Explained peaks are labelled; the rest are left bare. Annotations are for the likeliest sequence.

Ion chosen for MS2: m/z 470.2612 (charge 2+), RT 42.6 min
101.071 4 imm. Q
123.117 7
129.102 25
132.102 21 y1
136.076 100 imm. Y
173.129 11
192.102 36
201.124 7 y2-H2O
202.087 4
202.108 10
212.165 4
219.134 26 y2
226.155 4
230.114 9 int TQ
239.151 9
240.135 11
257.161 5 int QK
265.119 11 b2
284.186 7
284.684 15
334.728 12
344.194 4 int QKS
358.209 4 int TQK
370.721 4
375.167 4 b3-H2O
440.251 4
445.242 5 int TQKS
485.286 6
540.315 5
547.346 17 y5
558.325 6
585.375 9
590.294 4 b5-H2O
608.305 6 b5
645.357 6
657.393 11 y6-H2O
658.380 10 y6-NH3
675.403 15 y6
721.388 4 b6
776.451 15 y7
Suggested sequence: YTQKSLSL
Estimated probability: 99%
Modifications: none
Chemical formula: C42H70N10O14
Calculated mass: 938.5073 Da
Precursor mass error: +0.6 ppm
Matched intensity: 59%
Order not fixed by the main ion series: K4-S5

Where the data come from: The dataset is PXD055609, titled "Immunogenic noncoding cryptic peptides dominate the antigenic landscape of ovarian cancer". The sample analysed here came from Homo sapiens. Conditions of this sample: clinical group: metastatic ovarian cancer; extract: HLA class I immunopeptidome. Was there a digestion step? No, the peptides were measured without protease treatment. Instrument and fragmentation method: Orbitrap Eclipse, HCD.